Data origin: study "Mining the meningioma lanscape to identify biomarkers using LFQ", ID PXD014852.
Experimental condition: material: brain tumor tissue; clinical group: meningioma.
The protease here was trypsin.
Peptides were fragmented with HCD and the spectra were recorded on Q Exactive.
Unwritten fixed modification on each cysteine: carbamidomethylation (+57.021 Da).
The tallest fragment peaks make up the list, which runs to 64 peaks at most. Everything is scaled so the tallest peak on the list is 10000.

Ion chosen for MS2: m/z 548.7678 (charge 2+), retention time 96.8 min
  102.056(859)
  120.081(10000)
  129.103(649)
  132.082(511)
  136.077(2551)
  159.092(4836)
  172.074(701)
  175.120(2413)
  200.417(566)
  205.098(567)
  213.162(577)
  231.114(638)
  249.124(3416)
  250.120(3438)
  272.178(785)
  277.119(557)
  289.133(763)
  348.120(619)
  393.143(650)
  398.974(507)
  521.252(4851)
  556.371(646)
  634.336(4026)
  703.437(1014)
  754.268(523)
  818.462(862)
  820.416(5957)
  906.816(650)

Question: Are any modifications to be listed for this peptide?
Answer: No.

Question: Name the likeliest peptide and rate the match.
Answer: FEWLSQMR
Match probability: 99%

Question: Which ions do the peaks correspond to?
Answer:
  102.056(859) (imm. E)
  120.081(10000) (imm. F)
  129.103(649) (n/a)
  132.082(511) (n/a)
  136.077(2551) (n/a)
  159.092(4836) (imm. W)
  172.074(701) (n/a)
  175.120(2413) (y1)
  200.417(566) (n/a)
  205.098(567) (n/a)
  213.162(577) (n/a)
  231.114(638) (n/a)
  249.124(3416) (a2)
  250.120(3438) (n/a)
  272.178(785) (n/a)
  277.119(557) (b2)
  289.133(763) (y2-NH3)
  348.120(619) (n/a)
  393.143(650) (n/a)
  398.974(507) (n/a)
  521.252(4851) (y4)
  556.371(646) (n/a)
  634.336(4026) (y5)
  703.437(1014) (n/a)
  754.268(523) (n/a)
  818.462(862) (n/a)
  820.416(5957) (y6)
  906.816(650) (n/a)